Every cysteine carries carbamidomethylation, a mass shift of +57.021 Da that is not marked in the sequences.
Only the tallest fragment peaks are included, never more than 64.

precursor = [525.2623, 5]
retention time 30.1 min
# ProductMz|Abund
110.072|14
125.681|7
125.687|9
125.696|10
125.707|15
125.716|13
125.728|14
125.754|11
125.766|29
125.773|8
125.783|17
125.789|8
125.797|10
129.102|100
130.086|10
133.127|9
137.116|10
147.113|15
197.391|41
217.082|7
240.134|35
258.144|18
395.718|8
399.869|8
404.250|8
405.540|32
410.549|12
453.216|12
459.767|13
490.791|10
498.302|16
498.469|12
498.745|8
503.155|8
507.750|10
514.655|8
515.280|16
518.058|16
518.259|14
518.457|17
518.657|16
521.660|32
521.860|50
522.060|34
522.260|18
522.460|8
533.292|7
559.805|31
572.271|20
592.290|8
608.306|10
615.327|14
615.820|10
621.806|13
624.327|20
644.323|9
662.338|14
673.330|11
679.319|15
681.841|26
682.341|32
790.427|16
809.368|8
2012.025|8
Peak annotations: 147.113 = y1; 404.250 = y3; 533.292 = y4; 662.338 = y5; 790.427 = y6; 395.718 = y6(2+); 459.767 = y7(2+); 559.805 = y9(2+); 624.327 = y10(2+); 681.841 = y11(2+); 258.144 = b2; 515.280 = b4; 644.323 = b5; 129.102 = y1-18; 130.086 = y1-17; 615.327 = y10-18(2+); 673.330 = y11-17(2+); 240.134 = b2-18; 507.750 = b8-18(2+); 572.271 = b9-18(2+); 621.806 = b10-18(2+); 679.319 = b11-18(2+); 521.660 = precursor-18(5+); 521.860 = precursor-17(5+); 522.060 = precursor-17(5+) 13C; 522.260 = precursor-17(5+) 13C2; 522.460 = precursor-17(5+) 13C3; 682.341 = y11(2+) 13C
Proposed peptides:
* EKKEEEKMEVDEAEKKEEKEK: 0.99
PTMs: none; Elemental formula: C109H184N28O44S; Theoretical neutral mass: 2621.2742 Da; Cleavages seen: 12 of 20

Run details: organism=Homo sapiens. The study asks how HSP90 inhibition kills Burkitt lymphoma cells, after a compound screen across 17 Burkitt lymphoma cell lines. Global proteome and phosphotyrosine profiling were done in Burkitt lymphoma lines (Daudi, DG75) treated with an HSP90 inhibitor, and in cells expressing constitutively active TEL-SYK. Proteins were proteolysed with trypsin. The data were collected using HCD fragmentation.